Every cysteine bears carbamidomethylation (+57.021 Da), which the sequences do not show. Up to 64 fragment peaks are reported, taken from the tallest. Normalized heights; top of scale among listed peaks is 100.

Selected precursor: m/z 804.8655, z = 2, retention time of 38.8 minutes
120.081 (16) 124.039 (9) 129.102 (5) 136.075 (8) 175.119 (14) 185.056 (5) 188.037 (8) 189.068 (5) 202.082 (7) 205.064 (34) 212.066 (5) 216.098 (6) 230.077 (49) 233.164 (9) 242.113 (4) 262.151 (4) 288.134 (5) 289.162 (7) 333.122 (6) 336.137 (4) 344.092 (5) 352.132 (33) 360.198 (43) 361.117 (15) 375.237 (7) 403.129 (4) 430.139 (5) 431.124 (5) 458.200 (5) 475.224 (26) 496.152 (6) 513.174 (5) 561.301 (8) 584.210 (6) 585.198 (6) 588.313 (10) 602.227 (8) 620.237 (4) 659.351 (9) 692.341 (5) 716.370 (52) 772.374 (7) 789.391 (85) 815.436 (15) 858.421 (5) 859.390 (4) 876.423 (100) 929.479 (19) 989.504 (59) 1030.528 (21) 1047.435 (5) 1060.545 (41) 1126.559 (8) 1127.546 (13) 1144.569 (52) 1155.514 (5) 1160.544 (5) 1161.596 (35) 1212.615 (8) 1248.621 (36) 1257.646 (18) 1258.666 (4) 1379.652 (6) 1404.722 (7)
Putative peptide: DNMSTALSPMGELSR
ID confidence: 90%
Not ruled out: none
Mods: none | Precursor error: -7.4 ppm | Matched intensity: 56% | Cleavages seen: 12 of 14 | Observed mass: 1607.716 Da
Assigned peaks:
175.119 → y1 +R
262.151 → y2 +S
375.237 → y3 +L
561.301 → y5 +GE
692.341 → y6 +M
789.391 → y7 +P
876.423 → y8 +S
989.504 → y9 +L
1060.545 → y10 +A
1161.596 → y11 +T
1248.621 → y12 +S
1379.652 → y13 +M
230.077 → b2 +DN
361.117 → b3 +M
620.237 → b6 +STA
772.374 → y7-NH3
858.421 → y8-H2O
859.390 → y8-NH3
1144.569 → y11-NH3
212.066 → b2-H2O
344.092 → b3-NH3
430.139 → b4-H2O
431.124 → b4-NH3
602.227 → b6-H2O
202.082 → a2
333.122 → a3
189.068 → int(MG)

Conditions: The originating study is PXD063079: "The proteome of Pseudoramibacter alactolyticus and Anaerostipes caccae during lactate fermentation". The study's record names Anaerostipes caccae and Pseudoramibacter alactolyticus. Sample details: material: cells; time: mid-exponential phase. The protease used was trypsin. Instrument = Q Exactive; fragmentation = HCD.